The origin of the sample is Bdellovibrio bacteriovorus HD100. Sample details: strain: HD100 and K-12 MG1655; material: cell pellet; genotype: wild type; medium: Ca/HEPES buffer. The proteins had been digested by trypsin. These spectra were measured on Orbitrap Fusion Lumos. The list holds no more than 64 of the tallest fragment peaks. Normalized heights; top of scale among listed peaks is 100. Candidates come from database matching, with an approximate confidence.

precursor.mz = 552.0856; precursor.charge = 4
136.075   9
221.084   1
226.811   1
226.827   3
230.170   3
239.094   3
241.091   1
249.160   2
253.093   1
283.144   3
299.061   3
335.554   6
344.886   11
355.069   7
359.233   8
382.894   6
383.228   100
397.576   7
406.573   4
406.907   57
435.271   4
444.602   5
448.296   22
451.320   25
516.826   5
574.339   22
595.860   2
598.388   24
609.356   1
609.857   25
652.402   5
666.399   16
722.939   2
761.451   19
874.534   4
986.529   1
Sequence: (+304.21)-K(+304.21)SAHDALIYFK(+304.21) 99%
Mods: a TMTpro tag on the N-terminus, a TMTpro tag on K1 and a TMTpro tag on K11
Calculated monoisotopic mass: 2204.3139 Da
Precursor error: -0.3 ppm
Explained intensity: 83%
Backbone bonds with an ion: 8 of 10
Source protein: Prepilin-type N-terminal cleavage/methylation domain-containing protein (Bd2724, Q6MJP6)
Species: Bdellovibrio bacteriovorus
Peak assignments: 383.228 is b5^3 | 406.907 is b6^3 | 451.320 is y1 | 609.857 is b6^2 | 598.388 is y2 | 574.339 is b5^2 | 448.296 is b3^2 | 761.451 is y3 | 666.399 is b7^2 | 344.886 is b4^3 | 136.075 is immonium Y | 444.602 is b7^3 | 516.826 is b4^2 | 874.534 is y4 | 722.939 is b8^2 | 253.093 is internal-HD